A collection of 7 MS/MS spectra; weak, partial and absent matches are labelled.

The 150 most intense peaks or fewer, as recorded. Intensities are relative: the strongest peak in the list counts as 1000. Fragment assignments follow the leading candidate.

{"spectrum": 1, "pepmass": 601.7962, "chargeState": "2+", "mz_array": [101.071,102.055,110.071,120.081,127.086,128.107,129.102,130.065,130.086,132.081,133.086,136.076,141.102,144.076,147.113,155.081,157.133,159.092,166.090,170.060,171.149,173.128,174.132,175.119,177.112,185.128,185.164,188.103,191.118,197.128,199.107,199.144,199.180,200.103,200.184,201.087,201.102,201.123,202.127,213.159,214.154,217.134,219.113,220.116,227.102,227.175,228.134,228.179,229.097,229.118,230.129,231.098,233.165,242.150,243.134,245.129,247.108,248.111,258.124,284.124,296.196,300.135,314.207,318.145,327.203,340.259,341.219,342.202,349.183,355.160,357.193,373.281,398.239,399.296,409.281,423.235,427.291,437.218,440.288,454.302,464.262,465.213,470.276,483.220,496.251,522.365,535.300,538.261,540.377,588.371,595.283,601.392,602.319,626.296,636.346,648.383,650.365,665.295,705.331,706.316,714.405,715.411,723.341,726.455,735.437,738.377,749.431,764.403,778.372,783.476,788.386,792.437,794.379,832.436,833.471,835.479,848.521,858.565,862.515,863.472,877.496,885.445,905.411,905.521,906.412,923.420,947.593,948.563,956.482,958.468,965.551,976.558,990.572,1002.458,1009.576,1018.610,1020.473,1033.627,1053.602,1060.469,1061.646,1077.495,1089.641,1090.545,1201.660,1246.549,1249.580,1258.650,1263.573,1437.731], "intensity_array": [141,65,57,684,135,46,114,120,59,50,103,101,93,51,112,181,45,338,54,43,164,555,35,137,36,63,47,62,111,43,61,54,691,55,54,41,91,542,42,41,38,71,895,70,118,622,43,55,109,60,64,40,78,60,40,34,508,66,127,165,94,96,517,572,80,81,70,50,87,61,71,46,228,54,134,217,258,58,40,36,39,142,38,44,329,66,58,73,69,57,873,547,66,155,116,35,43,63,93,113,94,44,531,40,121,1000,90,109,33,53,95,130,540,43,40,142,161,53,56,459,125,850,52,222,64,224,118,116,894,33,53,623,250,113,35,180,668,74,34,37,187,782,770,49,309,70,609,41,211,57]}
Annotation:
- 175.119: y1 +R
- 349.183: y3 +SS
- 496.251: y4 +F
- 738.377: y6 +LE
- 885.445: y7 +F
- 956.482: y8 +A
- 247.108: b2 +[Acetyl]-GF
- 318.145: b3 +A
- 465.213: b4 +F
- 229.097: b2-H2O
- 300.135: b3-H2O
- 923.420: b8-H2O
- 219.113: a2
- 437.218: a4
- 102.055: imm. E
- 120.081: imm. F
- 220.116: a2 iso1
- 248.111: b2 iso1
Best match: [Acetyl]-GFAFLEFSSR, 0.80
Precursor neutral mass: 1201.578 Da

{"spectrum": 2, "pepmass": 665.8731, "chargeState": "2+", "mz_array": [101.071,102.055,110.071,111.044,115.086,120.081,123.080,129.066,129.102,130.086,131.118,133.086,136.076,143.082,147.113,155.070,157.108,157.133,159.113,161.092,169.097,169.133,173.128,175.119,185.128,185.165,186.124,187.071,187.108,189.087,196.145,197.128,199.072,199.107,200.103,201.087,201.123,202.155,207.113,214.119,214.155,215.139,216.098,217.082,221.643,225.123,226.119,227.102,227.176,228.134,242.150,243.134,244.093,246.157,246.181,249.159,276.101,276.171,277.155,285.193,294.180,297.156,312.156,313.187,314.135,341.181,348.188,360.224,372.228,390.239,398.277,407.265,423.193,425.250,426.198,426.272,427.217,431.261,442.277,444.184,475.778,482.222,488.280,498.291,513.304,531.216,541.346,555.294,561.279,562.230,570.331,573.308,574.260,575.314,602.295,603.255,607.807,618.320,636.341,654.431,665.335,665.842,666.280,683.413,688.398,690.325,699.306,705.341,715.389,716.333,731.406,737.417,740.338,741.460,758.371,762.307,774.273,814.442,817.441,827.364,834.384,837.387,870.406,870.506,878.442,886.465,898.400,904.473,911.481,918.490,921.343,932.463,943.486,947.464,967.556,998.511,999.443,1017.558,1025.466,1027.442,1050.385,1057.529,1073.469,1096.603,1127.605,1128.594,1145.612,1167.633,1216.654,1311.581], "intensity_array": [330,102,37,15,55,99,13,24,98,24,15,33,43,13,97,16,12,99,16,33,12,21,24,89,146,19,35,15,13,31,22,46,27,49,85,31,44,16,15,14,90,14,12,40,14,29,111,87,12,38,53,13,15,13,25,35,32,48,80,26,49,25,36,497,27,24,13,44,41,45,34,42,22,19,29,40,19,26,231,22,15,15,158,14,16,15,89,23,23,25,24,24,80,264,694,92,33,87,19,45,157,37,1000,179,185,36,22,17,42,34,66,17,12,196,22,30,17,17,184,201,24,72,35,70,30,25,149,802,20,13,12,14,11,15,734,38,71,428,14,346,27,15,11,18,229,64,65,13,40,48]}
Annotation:
- 147.113: y1 +K
- 246.181: y2 +V
- 360.224: y3 +N
- 431.261: y4 +A
- 488.280: y5 +G
- 575.314: y6 +S
- 688.398: y7 +L
- 817.441: y8 +E
- 904.473: y9 +S
- 1017.558: y10 +I
- 1145.612: y11 +Q
- 573.308: y11 2+
- 1216.654: y12 +A
- 185.128: b2 +LA
- 313.187: b3 +Q
- 426.272: b4 +I
- 513.304: b5 +S
- 129.102: y1-H2O
- 130.086: y1-NH3
- 886.465: y9-H2O
- 1127.605: y11-H2O
- 1128.594: y11-NH3
- 737.417: b7-H2O
- 157.133: a2
- 285.193: a3
- 398.277: a4
- 216.098: internal SGA
- 101.071: imm. Q
- 102.055: imm. E
Best match: LAQISELSGANVK picked at isotope +1, 0.99
Modifications: none
Share of listed intensity explained: 35%
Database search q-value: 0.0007
Precursor neutral mass: 1329.732 Da (M+1 peak)
Order not fixed by the main ion series: none

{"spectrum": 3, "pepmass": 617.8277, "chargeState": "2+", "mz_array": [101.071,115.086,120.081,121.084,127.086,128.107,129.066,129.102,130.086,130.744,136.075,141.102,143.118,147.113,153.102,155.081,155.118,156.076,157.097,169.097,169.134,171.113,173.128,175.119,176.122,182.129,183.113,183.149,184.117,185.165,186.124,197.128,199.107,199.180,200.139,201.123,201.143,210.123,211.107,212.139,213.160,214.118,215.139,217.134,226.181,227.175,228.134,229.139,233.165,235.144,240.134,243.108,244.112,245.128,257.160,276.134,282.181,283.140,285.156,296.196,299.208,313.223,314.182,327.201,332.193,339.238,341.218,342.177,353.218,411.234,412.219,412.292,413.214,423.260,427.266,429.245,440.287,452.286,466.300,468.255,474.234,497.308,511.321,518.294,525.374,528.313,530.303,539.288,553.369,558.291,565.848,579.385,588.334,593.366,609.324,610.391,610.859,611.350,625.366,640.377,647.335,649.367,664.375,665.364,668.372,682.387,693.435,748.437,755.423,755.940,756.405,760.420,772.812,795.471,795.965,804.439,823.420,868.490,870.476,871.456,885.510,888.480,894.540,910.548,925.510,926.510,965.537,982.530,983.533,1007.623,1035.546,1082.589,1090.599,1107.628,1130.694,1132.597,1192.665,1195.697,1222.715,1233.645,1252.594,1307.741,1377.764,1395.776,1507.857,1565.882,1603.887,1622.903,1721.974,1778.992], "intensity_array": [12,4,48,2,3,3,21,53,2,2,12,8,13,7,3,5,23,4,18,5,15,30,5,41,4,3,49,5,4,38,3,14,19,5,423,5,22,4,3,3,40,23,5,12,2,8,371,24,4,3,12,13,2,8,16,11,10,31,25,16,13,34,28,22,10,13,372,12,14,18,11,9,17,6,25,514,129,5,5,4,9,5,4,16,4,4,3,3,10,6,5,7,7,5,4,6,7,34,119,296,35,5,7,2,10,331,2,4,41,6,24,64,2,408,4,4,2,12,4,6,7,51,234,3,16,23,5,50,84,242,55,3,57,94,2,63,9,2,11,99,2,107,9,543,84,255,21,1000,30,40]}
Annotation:
- 175.119: y1 +R
- 518.294: y4 +TLE
- 647.335: y5 +E
- 760.420: y6 +L
- 888.480: y7 +Q
- 1035.546: y8 +F
- 1132.597: y9 +P
- 199.107: b2 +TP
- 474.234: b4 +FQ
- 871.456: y7-NH3
- 558.291: y9-NH3 2+
- 171.113: a2
- 1233.645: prec
- 101.071: imm. Q
- 120.081: imm. F
- 121.084: imm. F iso1
- 176.122: y1 iso1
Best match: TPFQLETLER picked at isotope +1, 0.85
Modifications: none
Share of listed intensity explained: 7%
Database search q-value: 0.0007
Precursor neutral mass: 1233.641 Da (M+1 peak)
Order not fixed by the main ion series: T7-E9

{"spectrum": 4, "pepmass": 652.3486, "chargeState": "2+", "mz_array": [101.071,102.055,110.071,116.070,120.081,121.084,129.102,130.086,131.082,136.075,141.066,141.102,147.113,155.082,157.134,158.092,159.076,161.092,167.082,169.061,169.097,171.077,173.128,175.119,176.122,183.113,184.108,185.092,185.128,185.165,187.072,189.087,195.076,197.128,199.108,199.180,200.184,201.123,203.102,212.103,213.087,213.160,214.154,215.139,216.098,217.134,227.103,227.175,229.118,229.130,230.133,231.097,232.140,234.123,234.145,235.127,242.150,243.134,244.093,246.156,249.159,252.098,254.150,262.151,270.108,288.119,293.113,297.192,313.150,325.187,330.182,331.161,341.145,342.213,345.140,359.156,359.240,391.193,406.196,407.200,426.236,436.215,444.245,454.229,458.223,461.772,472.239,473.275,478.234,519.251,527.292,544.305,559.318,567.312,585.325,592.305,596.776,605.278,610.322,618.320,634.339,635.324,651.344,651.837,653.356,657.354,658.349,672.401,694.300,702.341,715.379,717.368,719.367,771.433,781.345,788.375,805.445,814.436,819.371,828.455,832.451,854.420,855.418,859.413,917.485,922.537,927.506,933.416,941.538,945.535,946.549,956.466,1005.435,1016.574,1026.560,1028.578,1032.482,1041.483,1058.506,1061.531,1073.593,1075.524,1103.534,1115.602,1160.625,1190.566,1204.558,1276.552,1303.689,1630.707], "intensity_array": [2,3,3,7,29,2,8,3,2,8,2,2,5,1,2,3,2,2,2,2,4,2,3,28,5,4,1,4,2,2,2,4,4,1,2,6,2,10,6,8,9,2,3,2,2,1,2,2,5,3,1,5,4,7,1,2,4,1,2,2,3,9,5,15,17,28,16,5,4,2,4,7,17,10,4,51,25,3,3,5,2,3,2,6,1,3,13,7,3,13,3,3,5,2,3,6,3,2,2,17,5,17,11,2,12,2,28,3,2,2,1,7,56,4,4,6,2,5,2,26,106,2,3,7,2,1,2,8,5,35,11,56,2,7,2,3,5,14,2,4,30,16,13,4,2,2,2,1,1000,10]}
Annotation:
- 175.119: y1 +R
- 262.151: y2 +S
- 391.193: y3 +E
- 519.251: y4 +Q
- 618.320: y5 +V
- 719.367: y6 +T
- 832.451: y7 +L
- 945.535: y8 +I
- 473.275: y8 2+
- 1016.574: y9 +A
- 1073.593: y10 +G
- 1160.625: y11 +S
- 231.097: b2 +[Acetyl]-TS
- 288.119: b3 +G
- 359.156: b4 +A
- 472.239: b5 +I
- 585.325: b6 +L
- 158.092: y1-NH3
- 702.341: y6-NH3
- 814.436: y7-H2O
- 213.087: b2-H2O
- 270.108: b3-H2O
- 341.145: b4-H2O
- 454.229: b5-H2O
- 567.312: b6-H2O
- 116.070: a1
- 203.102: a2
- 331.161: a4
- 444.245: a5
- 1303.689: prec
- 216.098: internal SGA
- 242.150: internal GAI
- 345.140: internal QES
- 458.223: internal TVQE
- 101.071: imm. Q
- 102.055: imm. E
- 176.122: y1 iso1
Best match: [Acetyl]-TSGAILTVQESR, 0.85
Modifications: acetylation on the N-terminus
Share of listed intensity explained: 71%
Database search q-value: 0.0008
Precursor neutral mass: 1302.683 Da
Order not fixed by the main ion series: none

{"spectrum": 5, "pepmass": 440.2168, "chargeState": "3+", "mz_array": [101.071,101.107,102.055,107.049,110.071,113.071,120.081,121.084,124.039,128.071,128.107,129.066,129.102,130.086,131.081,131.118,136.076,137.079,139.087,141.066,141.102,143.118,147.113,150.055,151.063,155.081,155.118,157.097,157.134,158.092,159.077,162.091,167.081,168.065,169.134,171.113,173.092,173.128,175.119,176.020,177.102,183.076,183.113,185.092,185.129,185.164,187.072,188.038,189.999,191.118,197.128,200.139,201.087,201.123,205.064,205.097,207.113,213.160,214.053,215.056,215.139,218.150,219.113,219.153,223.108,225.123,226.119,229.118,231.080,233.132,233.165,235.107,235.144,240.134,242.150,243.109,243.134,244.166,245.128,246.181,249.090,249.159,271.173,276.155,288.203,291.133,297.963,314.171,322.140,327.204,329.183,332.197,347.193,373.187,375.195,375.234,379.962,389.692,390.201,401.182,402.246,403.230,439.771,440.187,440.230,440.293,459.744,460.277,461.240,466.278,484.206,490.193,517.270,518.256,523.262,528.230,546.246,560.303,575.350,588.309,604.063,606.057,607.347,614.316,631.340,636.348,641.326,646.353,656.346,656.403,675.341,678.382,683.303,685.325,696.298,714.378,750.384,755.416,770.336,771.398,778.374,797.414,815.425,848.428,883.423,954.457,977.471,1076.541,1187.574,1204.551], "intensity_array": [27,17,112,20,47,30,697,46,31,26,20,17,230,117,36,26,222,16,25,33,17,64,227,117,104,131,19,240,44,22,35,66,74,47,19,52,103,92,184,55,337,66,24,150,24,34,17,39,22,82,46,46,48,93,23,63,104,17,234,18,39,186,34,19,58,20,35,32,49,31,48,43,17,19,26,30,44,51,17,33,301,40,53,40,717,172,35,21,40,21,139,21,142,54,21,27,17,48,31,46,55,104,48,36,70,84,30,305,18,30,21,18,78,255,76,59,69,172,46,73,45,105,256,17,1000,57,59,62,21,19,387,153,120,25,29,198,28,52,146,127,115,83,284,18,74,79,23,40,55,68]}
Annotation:
- 175.119: y1 +R
- 546.246: y4 +C[Carbamidomethyl]NP
- 683.303: y5 +H
- 770.336: y6 +S
- 883.423: y7 +L
- 954.457: y8 +A
- 1204.551: y10 +SY
- 201.123: b2 +LS
- 158.092: y1-NH3
- 183.113: b2-H2O
- 173.128: a2
- 110.071: imm. H
- 136.076: imm. Y
- 137.079: imm. Y iso1
Best match: LSYALSHC[Carbamidomethyl]NPR picked at isotope +1, 0.90
Modifications: carbamidomethylation on C8
Share of listed intensity explained: 10%
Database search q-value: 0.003
Precursor neutral mass: 1317.629 Da (M+1 peak)
Order not fixed by the main ion series: C8-P10

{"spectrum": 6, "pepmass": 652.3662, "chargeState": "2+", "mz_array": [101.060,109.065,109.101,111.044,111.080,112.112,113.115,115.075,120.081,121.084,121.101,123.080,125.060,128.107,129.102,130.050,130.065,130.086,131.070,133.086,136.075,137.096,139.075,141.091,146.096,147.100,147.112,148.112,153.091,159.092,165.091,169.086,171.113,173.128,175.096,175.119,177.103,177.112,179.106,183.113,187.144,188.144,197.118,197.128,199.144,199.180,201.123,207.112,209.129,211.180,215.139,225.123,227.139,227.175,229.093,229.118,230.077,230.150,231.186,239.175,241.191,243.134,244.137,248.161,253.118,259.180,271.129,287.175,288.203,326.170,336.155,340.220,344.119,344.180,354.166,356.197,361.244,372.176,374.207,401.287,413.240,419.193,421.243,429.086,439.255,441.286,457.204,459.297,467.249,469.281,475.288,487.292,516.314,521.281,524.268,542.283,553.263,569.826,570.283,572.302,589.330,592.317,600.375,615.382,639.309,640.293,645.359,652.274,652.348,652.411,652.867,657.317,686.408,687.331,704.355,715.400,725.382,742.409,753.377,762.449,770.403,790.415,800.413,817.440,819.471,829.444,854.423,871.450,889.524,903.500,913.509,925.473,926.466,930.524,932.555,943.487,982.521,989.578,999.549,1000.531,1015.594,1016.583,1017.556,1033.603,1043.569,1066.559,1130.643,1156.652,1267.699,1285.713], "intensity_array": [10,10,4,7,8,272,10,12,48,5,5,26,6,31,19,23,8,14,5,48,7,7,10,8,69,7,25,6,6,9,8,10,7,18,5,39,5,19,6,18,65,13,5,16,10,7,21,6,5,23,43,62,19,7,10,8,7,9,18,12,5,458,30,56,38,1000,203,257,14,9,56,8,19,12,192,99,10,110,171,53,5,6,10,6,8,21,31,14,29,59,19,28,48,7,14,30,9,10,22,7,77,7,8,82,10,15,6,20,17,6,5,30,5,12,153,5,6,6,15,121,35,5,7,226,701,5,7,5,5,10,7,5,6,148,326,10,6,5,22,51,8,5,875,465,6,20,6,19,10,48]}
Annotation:
- 147.112: y1 +K
- 248.161: y2 +T
- 361.244: y3 +I
- 475.288: y4 +N
- 589.330: y5 +N
- 704.355: y6 +D
- 817.440: y7 +L
- 930.524: y8 +L
- 1017.556: y9 +S
- 1130.643: y10 +L
- 287.175: b2 +[Delta:H(2)C(2)]-FL
- 374.207: b3 +S
- 487.292: b4 +L
- 600.375: b5 +L
- 715.400: b6 +D
- 829.444: b7 +N
- 943.487: b8 +N
- 129.102: y1-H2O
- 130.086: y1-NH3
- 230.150: y2-H2O
- 572.302: y5-NH3
- 687.331: y6-NH3
- 800.413: y7-NH3
- 999.549: y9-H2O
- 1000.531: y9-NH3
- 356.197: b3-H2O
- 469.281: b4-H2O
- 925.473: b8-H2O
- 926.466: b8-NH3
- 146.096: a1
- 259.180: a2
- 459.297: a4
- 173.128: internal LS-CO
- 183.113: internal LS-H2O
- 187.144: internal IT-CO
- 197.128: internal IT-H2O
- 199.180: internal LL-CO
- 201.123: internal LS
- 215.139: internal IT
- 227.175: internal LL
- 229.093: internal NN
- 229.118: internal LD
- 230.077: internal DN
- 344.119: internal DNN
- 457.204: internal LDNN
- 120.081: imm. F
- 121.084: imm. F iso1
- 147.100: a1 iso1
Best match: [Delta:H(2)C(2)]-FLSLLDNNITK, 0.45
Precursor neutral mass: 1302.718 Da

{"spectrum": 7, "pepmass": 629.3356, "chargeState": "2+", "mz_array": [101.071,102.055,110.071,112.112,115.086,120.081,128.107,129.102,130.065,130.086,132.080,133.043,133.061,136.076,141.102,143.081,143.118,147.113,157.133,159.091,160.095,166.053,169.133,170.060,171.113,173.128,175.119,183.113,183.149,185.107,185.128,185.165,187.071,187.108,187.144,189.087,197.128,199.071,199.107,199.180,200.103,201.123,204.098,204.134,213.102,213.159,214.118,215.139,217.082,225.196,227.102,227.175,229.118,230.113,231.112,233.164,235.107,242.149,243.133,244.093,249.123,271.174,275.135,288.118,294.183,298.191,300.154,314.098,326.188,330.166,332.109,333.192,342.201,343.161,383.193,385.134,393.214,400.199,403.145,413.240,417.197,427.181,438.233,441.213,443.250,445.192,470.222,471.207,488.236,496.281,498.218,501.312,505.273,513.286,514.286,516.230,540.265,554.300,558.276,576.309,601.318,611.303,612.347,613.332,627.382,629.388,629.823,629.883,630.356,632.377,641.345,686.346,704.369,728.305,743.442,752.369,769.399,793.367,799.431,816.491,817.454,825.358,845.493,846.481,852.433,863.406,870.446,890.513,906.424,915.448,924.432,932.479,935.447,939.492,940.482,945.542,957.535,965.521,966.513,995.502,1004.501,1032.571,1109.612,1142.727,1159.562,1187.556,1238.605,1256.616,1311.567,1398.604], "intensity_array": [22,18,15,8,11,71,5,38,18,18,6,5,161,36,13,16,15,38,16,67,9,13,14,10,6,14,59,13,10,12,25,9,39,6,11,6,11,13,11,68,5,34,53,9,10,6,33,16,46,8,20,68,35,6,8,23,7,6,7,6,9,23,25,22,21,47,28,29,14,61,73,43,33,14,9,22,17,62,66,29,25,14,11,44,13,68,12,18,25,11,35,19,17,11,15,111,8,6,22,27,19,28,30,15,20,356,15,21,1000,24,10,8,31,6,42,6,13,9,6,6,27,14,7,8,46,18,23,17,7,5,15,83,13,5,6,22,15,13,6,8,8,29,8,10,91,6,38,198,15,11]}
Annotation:
- 175.119: y1 +R
- 505.273: y5
- 576.309: y6 +A
- 704.369: y7 +Q
- 817.454: y8 +L
- 932.479: y9 +D
- 326.188: b2 +[Delta:H(2)C(2)]-LW
- 441.213: b3 +D
- 554.300: b4 +L
- 915.448: y9-NH3
- 112.112: a1
- 298.191: a2
- 101.071: imm. Q
- 159.091: imm. W
- 160.095: imm. W iso1
Best match: [Delta:H(2)C(2)]-LWDLQAGTTAR, 0.35
Precursor neutral mass: 1256.657 Da

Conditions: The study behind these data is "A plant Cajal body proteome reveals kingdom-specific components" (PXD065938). The sample was obtained from Nicotiana benthamiana. Cleaved with trypsin. Where isotope peaks gave a fragment's charge, it was converted to its singly charged m/z.